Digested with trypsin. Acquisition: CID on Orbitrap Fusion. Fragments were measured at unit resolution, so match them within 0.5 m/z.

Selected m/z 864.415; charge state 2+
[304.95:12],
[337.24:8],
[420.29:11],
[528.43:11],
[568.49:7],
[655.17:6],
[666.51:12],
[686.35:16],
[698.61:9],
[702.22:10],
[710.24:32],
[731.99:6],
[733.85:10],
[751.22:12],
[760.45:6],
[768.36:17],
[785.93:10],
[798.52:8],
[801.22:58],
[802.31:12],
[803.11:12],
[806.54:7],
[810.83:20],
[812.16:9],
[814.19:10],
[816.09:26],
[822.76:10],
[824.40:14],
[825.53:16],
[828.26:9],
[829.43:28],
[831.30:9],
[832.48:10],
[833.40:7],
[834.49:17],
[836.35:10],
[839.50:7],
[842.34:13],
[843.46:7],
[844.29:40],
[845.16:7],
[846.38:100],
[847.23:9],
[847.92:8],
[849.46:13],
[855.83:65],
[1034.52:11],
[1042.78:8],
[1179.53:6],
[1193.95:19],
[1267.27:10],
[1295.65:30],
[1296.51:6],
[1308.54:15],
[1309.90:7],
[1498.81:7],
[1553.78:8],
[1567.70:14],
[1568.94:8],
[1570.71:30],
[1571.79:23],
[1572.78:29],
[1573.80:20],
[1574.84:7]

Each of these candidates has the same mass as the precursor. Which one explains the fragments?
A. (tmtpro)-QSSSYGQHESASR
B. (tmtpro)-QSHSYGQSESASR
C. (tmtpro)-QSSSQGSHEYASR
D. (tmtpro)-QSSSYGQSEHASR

Option A.

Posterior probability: 99%
Peak assignments:
parent-H2O 2+ 855.83
y12 1295.65
a5 829.43
y6 686.35
b9 1308.54
a4 666.51
y4 420.29
y9 1034.52
y7 814.19
b11 2+ 733.85
b10 2+ 698.61
b7 1042.78
b12 1553.78
b5-H2O 839.50
y12 M+1 1296.51
b8 1179.53